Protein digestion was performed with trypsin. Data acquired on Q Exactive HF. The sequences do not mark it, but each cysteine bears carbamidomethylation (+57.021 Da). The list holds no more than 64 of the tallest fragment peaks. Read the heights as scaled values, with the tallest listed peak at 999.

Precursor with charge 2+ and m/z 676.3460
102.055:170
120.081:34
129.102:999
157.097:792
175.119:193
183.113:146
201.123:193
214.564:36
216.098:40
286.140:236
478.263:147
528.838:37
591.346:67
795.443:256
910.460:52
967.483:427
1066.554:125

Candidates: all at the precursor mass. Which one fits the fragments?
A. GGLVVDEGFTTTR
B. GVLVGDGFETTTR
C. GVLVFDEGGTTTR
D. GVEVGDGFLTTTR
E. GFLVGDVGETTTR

GVEVGDGFLTTTR, candidate D.

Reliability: 99%
Peak assignments: imm. E = 102.055 | imm. F = 120.081 | a2 = 129.102 | b2 = 157.097 | y1 = 175.119 | b3 = 286.140 | y4 = 478.263 | y5 = 591.346 | y7 = 795.443 | y8 = 910.460 | y9 = 967.483 | y10 = 1066.554